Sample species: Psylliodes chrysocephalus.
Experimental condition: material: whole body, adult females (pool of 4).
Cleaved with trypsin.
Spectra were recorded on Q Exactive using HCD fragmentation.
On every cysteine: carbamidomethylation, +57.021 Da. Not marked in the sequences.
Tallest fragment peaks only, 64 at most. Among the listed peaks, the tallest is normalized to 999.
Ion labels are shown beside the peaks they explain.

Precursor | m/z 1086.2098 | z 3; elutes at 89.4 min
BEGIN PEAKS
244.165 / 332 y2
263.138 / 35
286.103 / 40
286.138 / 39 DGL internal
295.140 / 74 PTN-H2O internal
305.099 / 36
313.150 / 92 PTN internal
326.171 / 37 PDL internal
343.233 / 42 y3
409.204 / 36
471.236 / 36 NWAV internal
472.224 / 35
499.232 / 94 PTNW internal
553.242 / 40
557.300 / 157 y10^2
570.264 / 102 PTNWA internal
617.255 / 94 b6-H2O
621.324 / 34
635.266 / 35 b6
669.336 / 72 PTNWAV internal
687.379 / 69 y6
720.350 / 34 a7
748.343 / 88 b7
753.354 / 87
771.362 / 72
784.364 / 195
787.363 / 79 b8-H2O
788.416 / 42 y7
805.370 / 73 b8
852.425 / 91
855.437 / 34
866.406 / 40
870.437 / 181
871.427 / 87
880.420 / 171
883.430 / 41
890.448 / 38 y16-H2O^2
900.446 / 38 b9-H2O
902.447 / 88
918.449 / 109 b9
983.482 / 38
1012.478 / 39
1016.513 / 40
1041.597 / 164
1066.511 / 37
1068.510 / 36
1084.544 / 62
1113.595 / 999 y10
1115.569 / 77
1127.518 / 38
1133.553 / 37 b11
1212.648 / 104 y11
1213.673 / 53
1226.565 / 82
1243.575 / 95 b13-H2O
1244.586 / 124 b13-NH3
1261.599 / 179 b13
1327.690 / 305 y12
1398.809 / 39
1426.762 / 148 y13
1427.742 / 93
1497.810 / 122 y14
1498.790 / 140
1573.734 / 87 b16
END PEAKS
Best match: LSFDDGLGLTNGAPTNWAVDVPDLTWSAVPK (confidence 0.99)
Modifications: none | Formula: C148H222N36O47 | Matched intensity: 64% | Backbone bonds with an ion: 16 of 30 | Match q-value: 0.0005 | Source protein: Thioredoxin domain-containing protein (PSYICH_LOCUS8567, A0A9P0CTP0) | Organism: Psylliodes chrysocephalus | Neutral mass: 3255.608 Da | Order not shown by the fragments: L1-G6, T10-N11, G12-A13, P14-N16, P22-L24, W26-A28, P30-K31